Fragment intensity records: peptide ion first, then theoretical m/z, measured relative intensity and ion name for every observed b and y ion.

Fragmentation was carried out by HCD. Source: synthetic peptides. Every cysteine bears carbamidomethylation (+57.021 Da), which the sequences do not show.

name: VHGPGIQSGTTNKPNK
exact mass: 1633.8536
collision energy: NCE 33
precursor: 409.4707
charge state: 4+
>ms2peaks
147.113;21 y_1
237.135;43 b_2
294.156;23 b_3
358.208;57 y_3
401.725;25 y_7^2+
448.230;100 b_5
473.751;28 y_9^2+
561.314;35 b_6
701.394;24 y_6

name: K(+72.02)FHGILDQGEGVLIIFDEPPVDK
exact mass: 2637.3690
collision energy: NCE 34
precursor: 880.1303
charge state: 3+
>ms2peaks
147.113;25 y_1
262.140;9 y_2
458.261;14 y_4
506.267;4 b_8^2+
534.777;4 b_9^2+
555.314;100 y_5
599.299;14 b_10^2+
627.809;35 b_11^2+
655.356;8 b_5
677.344;12 b_12^2+
684.356;12 y_6
768.440;13 b_6
799.383;14 y_7
883.467;18 b_7
946.452;32 y_8
992.517;12 y_18^2+
1011.526;12 b_8
1059.536;23 y_9
1068.547;5 b_9
1172.620;21 y_10
1197.590;19 b_10
1254.611;29 b_11
1285.704;9 y_11
1353.680;19 b_12
1466.764;13 b_13

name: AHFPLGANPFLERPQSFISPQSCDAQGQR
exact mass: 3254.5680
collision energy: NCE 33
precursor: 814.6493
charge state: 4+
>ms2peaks
175.119;14 y_1
209.103;77 b_2
303.178;4 y_2
356.172;100 b_3
360.199;28 y_3
404.709;2 b_8^2+
417.680;2 y_7^2+
453.235;8 b_9^2+
488.258;16 y_4
525.225;2 y_9^2+
559.295;38 y_5
559.295;38 b_15^3+
566.309;6 b_5
573.751;65 y_10^2+
617.267;7 y_11^2+
623.330;3 b_6
674.322;28 y_6
694.367;13 b_7
725.883;5 b_13^2+
808.410;26 b_8
834.352;29 y_7
838.439;4 b_15^2+
881.955;10 b_16^2+
921.384;89 y_8
955.489;18 b_17^2+
1012.031;14 b_18^2+
1045.987;2 y_18^2+
1049.443;16 y_9
1052.531;4 b_10
1055.547;22 b_19^2+
1102.529;5 y_19^2+
1146.496;46 y_10
1165.615;2 b_11
1168.103;2 b_21^2+
1224.590;5 y_21^2+
1233.528;16 y_11
1345.641;3 y_24^2+
1346.612;3 y_12
1450.759;3 b_13

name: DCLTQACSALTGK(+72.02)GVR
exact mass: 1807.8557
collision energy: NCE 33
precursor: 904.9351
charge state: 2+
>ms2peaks
175.119;47 y_1
274.187;5 y_2
331.209;32 y_3
531.325;10 y_4
588.346;52 y_5
689.394;69 y_6
802.478;41 y_7
873.515;43 y_8
960.547;100 y_9

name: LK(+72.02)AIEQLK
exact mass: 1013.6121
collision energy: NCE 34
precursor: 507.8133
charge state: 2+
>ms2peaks
147.113;26 y_1
260.197;3 y_2
314.207;6 b_2
385.245;4 b_3
388.255;3 y_3
434.761;100 b_7^2+
517.298;4 y_4
630.382;4 y_5
701.419;10 y_6
868.514;32 b_7
901.535;2 y_7

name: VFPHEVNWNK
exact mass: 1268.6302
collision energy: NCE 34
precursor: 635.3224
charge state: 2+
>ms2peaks
147.113;44 y_1
247.144;13 b_2
261.156;22 y_2
447.235;10 y_3
463.728;100 y_7^2+
512.254;85 y_8^2+
561.278;15 y_4
660.346;21 y_5
789.389;53 y_6
926.448;23 y_7
1023.501;41 y_8

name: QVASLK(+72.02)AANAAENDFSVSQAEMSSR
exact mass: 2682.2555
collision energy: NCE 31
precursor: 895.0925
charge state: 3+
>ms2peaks
175.119;6 y_1
228.134;7 b_2
262.151;6 y_2
299.171;6 b_3
349.183;10 y_3
350.205;1 b_6^2+
385.724;2 b_7^2+
386.203;4 b_4
404.685;1 y_7^2+
421.243;1 b_8^2+
448.201;3 y_8^2+
478.264;2 b_9^2+
480.223;14 y_4
499.287;5 b_5
513.783;4 b_10^2+
541.251;1 y_10^2+
549.301;2 b_11^2+
609.266;11 y_5
613.822;2 b_12^2+
614.785;2 y_11^2+
672.298;1 y_12^2+
680.303;13 y_6
699.404;6 b_6
728.357;2 b_14^2+
729.320;1 y_13^2+
770.441;8 b_7
793.841;1 y_14^2+
801.892;1 b_15^2+
808.362;10 y_7
829.360;2 y_15^2+
841.478;6 b_8
894.942;7 b_17^2+
895.394;100 y_8
955.521;2 b_9
957.418;2 y_18^2+
994.462;15 y_9
1026.558;4 b_10
1081.494;23 y_10
1097.595;2 b_11
1211.563;1 b_23^2+
1226.638;1 b_12
1228.563;7 y_11
1228.572;7 y_23^2+
1343.590;3 y_12
1455.707;1 b_14
1457.633;4 y_13
1586.675;1 y_14
1602.776;1 b_15
1657.712;2 y_15
1728.749;1 y_16

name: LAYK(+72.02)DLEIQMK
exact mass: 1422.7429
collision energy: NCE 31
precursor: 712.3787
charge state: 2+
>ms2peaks
147.113;89 y_1
185.128;100 b_2
278.153;39 y_2
332.171;13 b_5^2+
348.192;3 b_3
381.215;1 y_6^2+
406.212;31 y_3
453.234;2 b_7^2+
519.296;40 y_4
538.786;15 y_8^2+
620.318;21 y_9^2+
639.326;15 b_10^2+
648.339;51 y_5
761.423;32 y_6
876.450;76 y_7
905.461;2 b_7
1076.566;67 y_8
1146.604;17 b_9
1239.629;22 y_9
1310.666;15 y_10

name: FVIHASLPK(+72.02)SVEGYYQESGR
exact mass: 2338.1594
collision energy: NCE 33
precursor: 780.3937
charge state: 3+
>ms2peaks
175.119;47 y_1
232.140;10 y_2
247.144;8 b_2
319.172;15 y_3
448.215;15 y_4
497.287;14 b_4
533.308;10 b_9^2+
568.324;22 b_5
576.274;15 y_5
655.356;15 b_6
739.337;49 y_6
768.440;51 b_7
902.400;13 y_7
959.422;100 y_8
1065.609;9 b_9
1088.464;78 y_9
1187.533;21 y_10
1274.565;29 y_11